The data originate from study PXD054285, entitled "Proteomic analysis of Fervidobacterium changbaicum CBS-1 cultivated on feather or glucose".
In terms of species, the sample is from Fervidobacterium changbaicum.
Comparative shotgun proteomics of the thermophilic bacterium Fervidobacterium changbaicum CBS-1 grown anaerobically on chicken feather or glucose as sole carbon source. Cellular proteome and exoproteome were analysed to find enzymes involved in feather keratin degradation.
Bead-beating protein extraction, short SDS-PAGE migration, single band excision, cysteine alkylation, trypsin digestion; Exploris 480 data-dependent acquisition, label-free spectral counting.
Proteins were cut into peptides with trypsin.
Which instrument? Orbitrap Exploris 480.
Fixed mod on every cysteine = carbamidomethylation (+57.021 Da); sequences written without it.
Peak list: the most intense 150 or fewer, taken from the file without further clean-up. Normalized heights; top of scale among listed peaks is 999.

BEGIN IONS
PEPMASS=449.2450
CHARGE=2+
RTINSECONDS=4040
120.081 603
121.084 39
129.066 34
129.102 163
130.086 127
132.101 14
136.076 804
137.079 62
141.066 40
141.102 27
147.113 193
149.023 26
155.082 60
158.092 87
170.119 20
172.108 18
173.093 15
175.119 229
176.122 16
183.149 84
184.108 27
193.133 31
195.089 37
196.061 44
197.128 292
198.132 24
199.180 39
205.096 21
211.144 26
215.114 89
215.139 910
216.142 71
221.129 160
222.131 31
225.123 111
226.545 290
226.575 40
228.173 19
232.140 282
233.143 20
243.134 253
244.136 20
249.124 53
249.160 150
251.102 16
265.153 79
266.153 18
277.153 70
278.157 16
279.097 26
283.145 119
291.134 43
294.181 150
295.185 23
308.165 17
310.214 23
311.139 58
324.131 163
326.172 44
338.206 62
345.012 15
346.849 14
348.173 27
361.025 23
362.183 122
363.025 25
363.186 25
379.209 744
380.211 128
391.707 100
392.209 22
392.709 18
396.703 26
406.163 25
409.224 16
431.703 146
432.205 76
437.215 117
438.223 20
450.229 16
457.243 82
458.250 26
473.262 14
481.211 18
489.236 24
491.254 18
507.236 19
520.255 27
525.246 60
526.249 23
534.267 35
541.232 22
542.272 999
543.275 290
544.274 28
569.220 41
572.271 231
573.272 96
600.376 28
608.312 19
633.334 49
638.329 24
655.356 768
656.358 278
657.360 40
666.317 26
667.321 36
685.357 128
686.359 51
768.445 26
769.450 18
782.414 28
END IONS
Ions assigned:
175.119 y1
232.140 y2
379.209 y3
542.272 y4
655.356 y5
768.445 y6
243.134 b2
158.092 y1-NH3
215.114 y2-NH3
362.183 y3-NH3
525.246 y4-NH3
638.329 y5-NH3
225.123 b2-H2O
338.206 b3-H2O
215.139 a2
205.096 int FG
249.160 int LY-CO
277.153 int LY
283.145 int YF-CO
311.139 int YF
120.081 F immonium
136.076 Y immonium
121.084 F immonium isotope
137.079 Y immonium isotope
176.122 y1 isotope
216.142 a2 isotope
233.143 y2 isotope
244.136 b2 isotope
278.157 int LY isotope
363.186 y3-NH3 isotope
380.211 y3 isotope
526.249 y4-NH3 isotope
543.275 y4 isotope
544.274 y4 2nd isotope
656.358 y5 isotope
657.360 y5 2nd isotope
769.450 y6 isotope
Top candidate: ELLYFGR - firm
Elemental formula: C43H64N10O11 | Precursor error: -0.2 ppm | Backbone bonds with an ion: 6 of 6 | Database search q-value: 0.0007 | Source protein: GGDEF domain-containing protein (CBS1_02110, A0ABX5QQD4) | Residues: 692-698 | Taxon: Fervidobacterium changbaicum | Order not shown by the fragments: none